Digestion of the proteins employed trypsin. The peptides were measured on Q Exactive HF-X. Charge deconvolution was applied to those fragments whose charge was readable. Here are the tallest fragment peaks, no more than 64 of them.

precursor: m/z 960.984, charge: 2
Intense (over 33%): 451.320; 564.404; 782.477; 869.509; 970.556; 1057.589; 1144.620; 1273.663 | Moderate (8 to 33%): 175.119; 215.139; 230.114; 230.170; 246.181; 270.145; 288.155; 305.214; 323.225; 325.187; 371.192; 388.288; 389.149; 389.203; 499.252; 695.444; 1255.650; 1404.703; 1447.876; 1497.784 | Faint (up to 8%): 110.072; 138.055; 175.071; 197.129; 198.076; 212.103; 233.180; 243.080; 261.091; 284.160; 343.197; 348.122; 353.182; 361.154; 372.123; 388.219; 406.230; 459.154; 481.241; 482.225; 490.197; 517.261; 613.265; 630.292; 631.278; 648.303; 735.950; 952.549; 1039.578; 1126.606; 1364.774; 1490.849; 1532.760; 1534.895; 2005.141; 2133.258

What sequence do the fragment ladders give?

Converting the precursor at m/z 960.984 (2+) to neutral mass gives 1919.953 Da.

Series: y; read from: C-terminus; start: water plus a proton (19.018):
y1 451.320: +432.302 = K(+304.21)
y2 564.404: +113.084 = L/I
y3 695.444: +131.040 = M
y4 782.477: +87.033 = S
y5 869.509: +87.032 = S
y6 970.556: +101.047 = T
y7 1057.589: +87.033 = S
y8 1144.620: +87.031 = S
y9 1273.663: +129.043 = E
y10 1404.703: +131.040 = M
y11 1532.760: +128.057 = Q
Step from the final y ion to the whole peptide (MH+): 388.20 = unidentified residues

b ladder from the N-terminus, baseline proton = 1.007:
b2 175.071: +174.064 = perhaps S + S
b3 288.155: +113.084 = L/I
b4 389.203: +101.048 = T
b5 517.261: +128.058 = Q
b6 648.303: +131.042 = M

That gives [gap 174.064]LTQMESSTSSMLK[+304.2071]; these steps do not settle the rest. L is written for L/I.

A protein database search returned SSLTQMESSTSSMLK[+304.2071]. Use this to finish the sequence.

- SS: calculated 174.064, observed 174.064
The whole peptide comes to 1919.950 Da, against 1919.953 measured.

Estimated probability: 0.99
Annotation: {"175.071": "b2", "197.129": "LT-H2O internal", "212.103": "TQ-H2O internal", "215.139": "LT internal", "230.114": "TQ internal", "243.080": "ME-H2O internal", "261.091": "ME internal", "270.145": "b3-H2O", "288.155": "b3", "305.214": "cleaved tag", "325.187": "LTQ-H2O internal", "343.197": "LTQ internal", "348.122": "MES internal", "361.154": "TQM internal", "371.192": "b4-H2O", "389.149": "QME internal", "389.203": "b4", "451.320": "y1", "490.197": "TQME internal", "499.252": "b5-H2O", "517.261": "b5", "564.404": "y2", "630.292": "b6-H2O", "631.278": "b6-NH3", "648.303": "b6", "695.444": "y3", "782.477": "y4", "869.509": "y5", "952.549": "y6-H2O", "970.556": "y6", "1039.578": "y7-H2O", "1057.589": "y7", "1126.606": "y8-H2O", "1144.620": "y8", "1255.650": "y9-H2O", "1273.663": "y9", "1404.703": "y10", "1532.760": "y11"}